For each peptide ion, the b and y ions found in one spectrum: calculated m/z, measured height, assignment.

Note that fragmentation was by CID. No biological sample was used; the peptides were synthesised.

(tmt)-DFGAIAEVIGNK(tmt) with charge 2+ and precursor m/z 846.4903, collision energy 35
add_peak(345.197, 270) [b1] / add_peak(376.276, 200) [y1] / add_peak(490.319, 130) [y2] / add_peak(492.266, 200) [b2] / add_peak(547.340, 949) [y3] / add_peak(549.287, 160) [b3] / add_peak(620.324, 609) [b4] / add_peak(660.424, 669) [y4] / add_peak(733.408, 839) [b5] / add_peak(759.493, 480) [y5] /
add_peak(804.445, 509) [b6] / add_peak(888.535, 709) [y6] / add_peak(933.488, 779) [b7] / add_peak(959.572, 809) [y7] / add_peak(1032.556, 999) [b8] / add_peak(1072.656, 410) [y8] / add_peak(1143.693, 200) [y9] / add_peak(1145.640, 779) [b9] / add_peak(1200.715, 300) [y10] / add_peak(1202.662, 130) [b10] /
add_peak(1316.705, 200) [b11] / add_peak(1347.783, 350) [y11]

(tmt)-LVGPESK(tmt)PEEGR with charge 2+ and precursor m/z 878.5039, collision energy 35
add_peak(343.254, 659) [b1] / add_peak(361.183, 210) [y3] / add_peak(442.323, 589) [b2] / add_peak(472.772, 10) [y6++] / add_peak(490.226, 20) [y4] / add_peak(499.344, 240) [b3] / add_peak(516.288, 90) [y7++] / add_peak(585.368, 100) [b7++] / add_peak(587.278, 460) [y5] / add_peak(596.397, 20) [b4] /
add_peak(629.335, 130) [y9++] / add_peak(633.895, 10) [b8++] / add_peak(657.846, 300) [y10++] / add_peak(698.416, 200) [b9++] / add_peak(707.380, 500) [y11++] / add_peak(725.440, 490) [b5] / add_peak(762.937, 130) [b10++] / add_peak(791.448, 210) [b11++] / add_peak(812.472, 160) [b6] / add_peak(944.536, 130) [y6] /
add_peak(1031.568, 689) [y7] / add_peak(1160.611, 50) [y8] / add_peak(1169.729, 380) [b7] / add_peak(1257.664, 490) [y9] / add_peak(1266.782, 20) [b8] / add_peak(1314.685, 999) [y10] / add_peak(1395.825, 270) [b9] / add_peak(1413.754, 659) [y11] / add_peak(1524.867, 230) [b10] / add_peak(1581.889, 120) [b11]

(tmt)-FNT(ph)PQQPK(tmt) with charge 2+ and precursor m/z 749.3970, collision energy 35
add_peak(376.276, 70) [y1] / add_peak(377.239, 40) [b1] / add_peak(473.328, 300) [y2] / add_peak(491.282, 40) [b2] / add_peak(504.260, 20) [y6++] / add_peak(601.387, 60) [y3] / add_peak(672.296, 50) [b3] / add_peak(729.446, 30) [y4] / add_peak(826.498, 999) [y5] / add_peak(897.407, 50) [b5] /
add_peak(1007.512, 10) [y6] / add_peak(1025.465, 140) [b6] / add_peak(1121.555, 20) [y7] / add_peak(1122.518, 10) [b7]

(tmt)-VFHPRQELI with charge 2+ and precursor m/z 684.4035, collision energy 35
add_peak(329.239, 270) [b1] / add_peak(329.698, 40) [y5++] / add_peak(433.764, 110) [b5++] / add_peak(476.307, 300) [b2] / add_peak(497.793, 90) [b6++] / add_peak(502.287, 20) [y4] / add_peak(520.288, 30) [y8++] / add_peak(562.314, 999) [b7++] / add_peak(613.366, 579) [b3] / add_peak(618.856, 410) [b8++] /
add_peak(658.388, 60) [y5] / add_peak(710.419, 20) [b4] / add_peak(755.441, 559) [y6] / add_peak(866.520, 50) [b5] / add_peak(892.500, 260) [y7] / add_peak(1039.568, 500) [y8]

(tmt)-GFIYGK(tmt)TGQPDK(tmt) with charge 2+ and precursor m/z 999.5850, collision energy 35
add_peak(287.192, 20) [b1] / add_peak(376.276, 669) [y1] / add_peak(434.260, 200) [b2] / add_peak(491.303, 20) [y2] / add_peak(547.344, 230) [b3] / add_peak(562.847, 20) [b6++] / add_peak(588.355, 549) [y3] / add_peak(613.371, 10) [b7++] / add_peak(616.374, 20) [y7++] / add_peak(641.882, 30) [b8++] /
add_peak(644.885, 60) [y8++] / add_peak(705.911, 200) [b9++] / add_peak(710.407, 180) [b4] / add_peak(716.414, 30) [y4] / add_peak(726.417, 100) [y9++] / add_peak(767.429, 60) [b5] / add_peak(773.435, 190) [y5] / add_peak(782.959, 100) [y10++] / add_peak(811.951, 999) [b11++] / add_peak(856.493, 150) [y11++] /
add_peak(874.483, 260) [y6] / add_peak(1124.687, 270) [b6] / add_peak(1225.734, 130) [b7] / add_peak(1231.741, 50) [y7] / add_peak(1282.756, 110) [b8] / add_peak(1288.763, 270) [y8] / add_peak(1410.815, 589) [b9] / add_peak(1451.826, 210) [y9] / add_peak(1564.910, 50) [y10] / add_peak(1622.894, 789) [b11] /
add_peak(1711.978, 20) [y11]

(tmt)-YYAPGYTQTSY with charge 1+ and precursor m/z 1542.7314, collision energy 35
add_peak(556.297, 260) [b2] / add_peak(599.267, 70) [y5] / add_peak(627.334, 579) [b3] / add_peak(724.387, 20) [b4] / add_peak(781.408, 100) [b5] / add_peak(916.405, 999) [y8] / add_peak(944.472, 330) [b6] / add_peak(987.442, 200) [y9] / add_peak(1045.519, 240) [b7] / add_peak(1150.505, 50) [y10] /
add_peak(1173.578, 300) [b8] / add_peak(1274.625, 310) [b9] / add_peak(1361.657, 300) [b10]

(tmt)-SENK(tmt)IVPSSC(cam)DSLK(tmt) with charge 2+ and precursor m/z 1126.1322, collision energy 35
add_peak(376.276, 154) [y1] / add_peak(446.245, 38) [b2] / add_peak(489.360, 38) [y2] / add_peak(576.392, 538) [y3] / add_peak(667.863, 77) [y10++] / add_peak(700.911, 38) [b9++] / add_peak(838.440, 192) [b11++] / add_peak(846.492, 77) [y11++] / add_peak(851.449, 77) [y5] / add_peak(903.513, 154) [y12++] /
add_peak(917.546, 384) [b4] / add_peak(938.481, 230) [y6] / add_peak(968.035, 115) [y13++] / add_peak(1025.513, 154) [y7] / add_peak(1030.630, 999) [b5] / add_peak(1129.698, 192) [b6] / add_peak(1221.635, 230) [y9] / add_peak(1313.783, 38) [b8] / add_peak(1334.719, 77) [y10] / add_peak(1400.815, 115) [b9] /
add_peak(1675.873, 423) [b11] / add_peak(1762.905, 38) [b12] / add_peak(1875.989, 115) [b13]

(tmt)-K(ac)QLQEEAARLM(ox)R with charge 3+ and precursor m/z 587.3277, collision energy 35
add_peak(175.119, 120) [y1] / add_peak(200.642, 20) [b1++] / add_peak(264.671, 150) [b2++] / add_peak(321.213, 160) [b3++] / add_peak(322.154, 80) [y2] / add_peak(331.692, 20) [y5++] / add_peak(367.211, 490) [y6++] / add_peak(385.242, 130) [b4++] / add_peak(400.276, 809) [b1] / add_peak(431.732, 769) [y7++] /
add_peak(435.238, 110) [y3] / add_peak(449.763, 240) [b5++] / add_peak(496.253, 50) [y8++] / add_peak(514.285, 160) [b6++] / add_peak(528.334, 839) [b2] / add_peak(549.803, 40) [b7++] / add_peak(560.282, 410) [y9++] / add_peak(591.340, 10) [y4] / add_peak(616.824, 80) [y10++] / add_peak(641.418, 579) [b3] /
add_peak(662.377, 40) [y5] / add_peak(663.372, 280) [b9++] / add_peak(680.854, 160) [y11++] / add_peak(719.914, 290) [b10++] / add_peak(733.414, 120) [y6] / add_peak(769.477, 999) [b4] / add_peak(793.432, 769) [b11++] / add_peak(862.456, 10) [y7] / add_peak(898.520, 719) [b5] / add_peak(1027.562, 390) [b6] /
add_peak(1098.599, 40) [b7] / add_peak(1169.636, 30) [b8]

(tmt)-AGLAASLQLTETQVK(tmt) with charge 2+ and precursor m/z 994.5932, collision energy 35
add_peak(301.207, 110) [b1] / add_peak(358.229, 230) [b2] / add_peak(376.276, 519) [y1] / add_peak(471.313, 589) [b3] / add_peak(475.344, 340) [y2] / add_peak(542.350, 759) [b4] / add_peak(603.403, 200) [y3] / add_peak(613.387, 689) [b5] / add_peak(700.419, 619) [b6] / add_peak(704.450, 689) [y4] /
add_peak(813.503, 440) [b7] / add_peak(815.982, 100) [y13++] / add_peak(833.493, 380) [y5] / add_peak(934.541, 879) [y6] / add_peak(941.562, 999) [b8] / add_peak(1047.625, 699) [y7] / add_peak(1054.646, 599) [b9] / add_peak(1155.693, 320) [b10] / add_peak(1175.683, 619) [y8] / add_peak(1284.736, 370) [b11] /
add_peak(1288.767, 420) [y9] / add_peak(1375.799, 689) [y10] / add_peak(1385.784, 170) [b12] / add_peak(1446.837, 500) [y11] / add_peak(1513.842, 230) [b13] / add_peak(1517.874, 370) [y12] / add_peak(1612.911, 370) [b14] / add_peak(1630.958, 90) [y13] / add_peak(1687.979, 180) [y14]

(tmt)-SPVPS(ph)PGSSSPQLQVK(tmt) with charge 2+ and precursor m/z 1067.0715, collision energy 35
add_peak(317.202, 20) [b1] / add_peak(376.276, 90) [y1] / add_peak(475.344, 20) [y2] / add_peak(513.323, 170) [b3] / add_peak(603.403, 20) [y3] / add_peak(678.888, 170) [y11++] / add_peak(716.487, 30) [y4] / add_peak(762.387, 30) [y12++] / add_peak(777.375, 20) [b5] / add_peak(810.913, 20) [y13++] /
add_peak(844.545, 10) [y5] / add_peak(860.448, 50) [y14++] / add_peak(908.974, 50) [y15++] / add_peak(931.449, 10) [b7] / add_peak(941.598, 90) [y6] / add_peak(1018.481, 999) [b8] / add_peak(1028.630, 100) [y7] / add_peak(1105.513, 20) [b9] / add_peak(1115.662, 30) [y8] / add_peak(1259.716, 10) [y10] /
add_peak(1289.598, 20) [b11] / add_peak(1356.768, 150) [y11] / add_peak(1523.767, 50) [y12] / add_peak(1620.820, 100) [y13] / add_peak(1658.799, 10) [b14] / add_peak(1757.867, 30) [b15]

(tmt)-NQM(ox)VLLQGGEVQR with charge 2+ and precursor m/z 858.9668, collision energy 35
add_peak(645.331, 999) [y6] / add_peak(773.390, 999) [y7] / add_peak(886.474, 999) [y8] / add_peak(999.558, 999) [y9]